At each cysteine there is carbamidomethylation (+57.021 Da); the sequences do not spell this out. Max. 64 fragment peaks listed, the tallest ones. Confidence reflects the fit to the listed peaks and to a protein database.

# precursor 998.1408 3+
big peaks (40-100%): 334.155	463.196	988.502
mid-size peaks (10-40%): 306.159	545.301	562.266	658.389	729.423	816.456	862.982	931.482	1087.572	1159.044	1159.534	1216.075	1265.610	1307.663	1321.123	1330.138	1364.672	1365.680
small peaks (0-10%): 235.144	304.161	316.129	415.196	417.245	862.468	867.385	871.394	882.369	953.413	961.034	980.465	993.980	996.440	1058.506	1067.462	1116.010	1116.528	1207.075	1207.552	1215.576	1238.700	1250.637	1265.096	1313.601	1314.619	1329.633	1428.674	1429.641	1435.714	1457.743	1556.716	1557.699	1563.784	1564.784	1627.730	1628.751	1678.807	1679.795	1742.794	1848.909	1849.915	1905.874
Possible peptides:
1. FWEVISDEHGIDQ[Deamidated]AGGYVGDSALQLER | 45%
2. FWEVISDEHGIDQAGGYVGDSALQLER selected as M+1 | 10%
Neutral mass: 2991.401 Da
Peak annotations (best match): y2 at 304.16, a2 at 306.16, int(WE) at 316.13, b2 at 334.16, int(WEV) at 415.20, y3 at 417.25, b3 at 463.20, y4 at 545.30, b4 at 562.27, y5 at 658.39, y6 at 729.42, y7 at 816.46, y8 at 931.48, b17^2+ at 953.41, y9 at 988.50, y19^2+ at 993.98, y20^2+ at 1058.51, y10 at 1087.57, y21^2+ at 1116.01, y22^2+ at 1159.53, y23-H2O^2+ at 1207.08, y23-NH3^2+ at 1207.55, y23^2+ at 1216.08, y11 at 1250.64, y24^2+ at 1265.61, y12 at 1307.66, b11 at 1313.60, y25-H2O^2+ at 1321.12, y25^2+ at 1330.14, y13 at 1364.67, y13 M+1 at 1365.68, y14 at 1435.71, b13 at 1557.70, y15 at 1564.78, b14 at 1628.75, y16 at 1679.80, b16 at 1742.79, y18 at 1849.92

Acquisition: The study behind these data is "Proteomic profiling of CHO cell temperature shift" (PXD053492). Organism(s): Cricetulus griseus. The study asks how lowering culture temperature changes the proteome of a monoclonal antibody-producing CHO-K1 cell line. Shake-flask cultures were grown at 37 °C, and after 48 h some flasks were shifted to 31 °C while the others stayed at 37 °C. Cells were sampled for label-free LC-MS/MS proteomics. Cleaved with trypsin. Note that the data were acquired on Orbitrap Eclipse with HCD fragmentation.